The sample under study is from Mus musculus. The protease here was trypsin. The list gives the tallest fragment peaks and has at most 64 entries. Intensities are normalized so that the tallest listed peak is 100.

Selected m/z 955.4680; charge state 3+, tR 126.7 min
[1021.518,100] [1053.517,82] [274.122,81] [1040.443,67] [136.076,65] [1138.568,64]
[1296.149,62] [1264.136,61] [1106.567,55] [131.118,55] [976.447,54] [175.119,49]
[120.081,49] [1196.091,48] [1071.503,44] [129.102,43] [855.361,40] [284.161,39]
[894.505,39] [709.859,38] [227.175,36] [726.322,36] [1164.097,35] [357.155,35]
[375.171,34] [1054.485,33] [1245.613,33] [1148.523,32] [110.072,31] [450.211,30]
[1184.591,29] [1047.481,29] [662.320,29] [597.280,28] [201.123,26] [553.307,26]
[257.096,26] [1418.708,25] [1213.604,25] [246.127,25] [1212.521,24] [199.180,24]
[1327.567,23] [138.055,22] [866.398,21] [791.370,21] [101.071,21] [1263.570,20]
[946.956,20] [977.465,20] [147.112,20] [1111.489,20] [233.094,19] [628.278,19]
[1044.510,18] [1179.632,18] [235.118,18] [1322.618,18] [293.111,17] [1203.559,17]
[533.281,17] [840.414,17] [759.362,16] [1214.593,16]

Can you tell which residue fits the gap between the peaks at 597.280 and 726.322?
Peak-to-peak difference 129.042; matches glutamate (E), residue mass 129.043.

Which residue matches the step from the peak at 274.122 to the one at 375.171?
The match is threonine (T): gap 101.049, residue mass 101.048.

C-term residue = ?
R, arginine.

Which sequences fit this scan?
IC[Carbamidomethyl]TVDGIPARLDILDTAGQEEFGAM[Oxidation]R
Probability: 99%

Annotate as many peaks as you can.
immonium Q 101.071, immonium F 120.081, y1 175.119, int(IL-CO) 199.180, int(TV) 201.123, int(IL) 227.175, a2 246.127, b2 274.122, b3-H2O 357.155, b3 375.171, y4 450.211, b10-H2O 2+ 533.281, int(PARLD) 553.307, y5 597.280, b6-H2O 628.278, y6-CH4SO 662.320, y6 726.322, b7 759.362, y7-CH4SO 791.370, y7 855.361, y9-CH4SO 976.447, y19-CH4SO 2+ 1021.518, y9 1040.443, y19-H2O 2+ 1044.510, y10-CH4SO 1047.481, y19 2+ 1053.517, y21-CH4SO 2+ 1106.567, y10 1111.489, y21 2+ 1138.568, b11-NH3 1179.632, y22 2+ 1196.091, y11 1212.521, y23 2+ 1245.613, y24-CH4SO 2+ 1264.136, y24 2+ 1296.149, y12 1327.567